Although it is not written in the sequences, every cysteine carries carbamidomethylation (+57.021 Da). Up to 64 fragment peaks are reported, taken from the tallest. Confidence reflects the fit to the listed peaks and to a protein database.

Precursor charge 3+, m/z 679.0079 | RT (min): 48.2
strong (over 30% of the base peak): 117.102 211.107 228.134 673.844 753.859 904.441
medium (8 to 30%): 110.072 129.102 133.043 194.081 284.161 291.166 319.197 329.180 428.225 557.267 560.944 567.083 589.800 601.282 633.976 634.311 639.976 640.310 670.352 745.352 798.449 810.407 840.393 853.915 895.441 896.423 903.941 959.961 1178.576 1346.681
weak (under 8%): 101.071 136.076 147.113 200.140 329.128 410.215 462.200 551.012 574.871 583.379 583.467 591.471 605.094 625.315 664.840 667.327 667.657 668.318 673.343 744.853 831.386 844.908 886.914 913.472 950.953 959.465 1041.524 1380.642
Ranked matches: {"VQTSLCPAHQDKLQ(deam)HGSK": "very strong"}
Modified residues: deamidation on Q14
Theoretical neutral mass: 2033.9953 Da
Precursor error: +3.2 ppm
Explained intensity: 69%
Bond coverage: 15 of 17
Protein match: Semenogelin-1 (SEMG1, P04279)
Taxon: Homo sapiens
Measured neutral mass: 2034.002 Da
Order not shown by the fragments: V1-Q2, G16-S17
Ion assignments: Q immonium 101.071, H immonium 110.072, y1-H2O 129.102, C(cam) immonium 133.043, y1 147.113, a2 200.140, b2-NH3 211.107, b2 228.134, y3 291.166, CPA internal 329.128, b3 329.180, y4-H2O 410.215, y4 428.225, TSLC internal 462.200, y5 557.267, y10^2 589.800, y11^2 625.315, y12-H2O^2 664.840, y6 670.352, y12^2 673.844, y13-H2O^2 744.853, y13-NH3^2 745.352, y13^2 753.859, y7 798.449, y14^2 810.407, b8-NH3 840.393, y15-H2O^2 844.908, y15^2 853.915, y16-H2O^2 895.441, y16^2 904.441, y8 913.472, y17-H2O^2 959.465, y17-NH3^2 959.961, y9 1041.524, y12 1346.681

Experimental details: Sample from Homo sapiens. Enzyme used for proteolysis: trypsin. Acquired with HCD fragmentation.